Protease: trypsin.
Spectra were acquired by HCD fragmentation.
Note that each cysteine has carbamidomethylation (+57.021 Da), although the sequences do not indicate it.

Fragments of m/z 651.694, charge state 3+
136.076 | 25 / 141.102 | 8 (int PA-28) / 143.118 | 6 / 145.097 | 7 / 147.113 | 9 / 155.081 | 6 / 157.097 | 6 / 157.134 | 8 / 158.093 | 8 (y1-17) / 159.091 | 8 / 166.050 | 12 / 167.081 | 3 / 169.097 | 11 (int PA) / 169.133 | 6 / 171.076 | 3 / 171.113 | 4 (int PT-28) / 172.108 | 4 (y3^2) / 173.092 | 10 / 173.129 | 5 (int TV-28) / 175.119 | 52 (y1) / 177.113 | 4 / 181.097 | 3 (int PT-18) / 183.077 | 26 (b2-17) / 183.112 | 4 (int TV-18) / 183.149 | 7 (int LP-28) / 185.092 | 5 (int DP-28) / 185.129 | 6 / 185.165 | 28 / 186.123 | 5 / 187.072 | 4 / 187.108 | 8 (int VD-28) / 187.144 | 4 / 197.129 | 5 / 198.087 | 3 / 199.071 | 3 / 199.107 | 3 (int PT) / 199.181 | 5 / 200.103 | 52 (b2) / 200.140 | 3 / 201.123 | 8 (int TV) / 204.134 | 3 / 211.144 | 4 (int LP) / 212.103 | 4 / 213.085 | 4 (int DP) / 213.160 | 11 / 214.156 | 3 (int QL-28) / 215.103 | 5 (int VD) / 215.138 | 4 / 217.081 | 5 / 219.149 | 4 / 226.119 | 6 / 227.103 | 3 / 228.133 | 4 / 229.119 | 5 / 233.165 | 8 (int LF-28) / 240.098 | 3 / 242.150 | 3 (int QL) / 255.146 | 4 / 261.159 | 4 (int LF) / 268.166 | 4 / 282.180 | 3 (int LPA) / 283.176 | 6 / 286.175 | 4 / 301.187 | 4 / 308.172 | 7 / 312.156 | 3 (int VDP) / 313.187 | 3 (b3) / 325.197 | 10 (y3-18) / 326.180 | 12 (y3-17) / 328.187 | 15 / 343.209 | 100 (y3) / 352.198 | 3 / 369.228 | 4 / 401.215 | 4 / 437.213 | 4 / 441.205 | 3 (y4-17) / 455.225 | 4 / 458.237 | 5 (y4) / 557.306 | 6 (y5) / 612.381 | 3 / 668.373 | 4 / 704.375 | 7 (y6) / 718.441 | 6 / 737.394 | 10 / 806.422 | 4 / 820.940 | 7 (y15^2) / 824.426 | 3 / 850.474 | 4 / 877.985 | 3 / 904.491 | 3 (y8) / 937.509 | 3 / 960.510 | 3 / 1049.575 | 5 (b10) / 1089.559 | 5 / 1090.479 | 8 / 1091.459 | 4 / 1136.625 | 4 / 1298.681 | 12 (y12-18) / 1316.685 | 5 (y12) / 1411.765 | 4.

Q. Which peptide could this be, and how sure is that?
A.
#1 AQLPARPTVDSLFVDPAR	probable

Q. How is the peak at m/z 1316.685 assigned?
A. m/z 1316.685 represents y12, namely the last 12 residues (PTVDSLFVDPAR), charge 1+.

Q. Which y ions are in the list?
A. y1, y3, y4, y5, y6, y8, y12 and y15.

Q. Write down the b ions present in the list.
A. b2, b3 and b10.

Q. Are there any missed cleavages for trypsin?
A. The peptide contains none.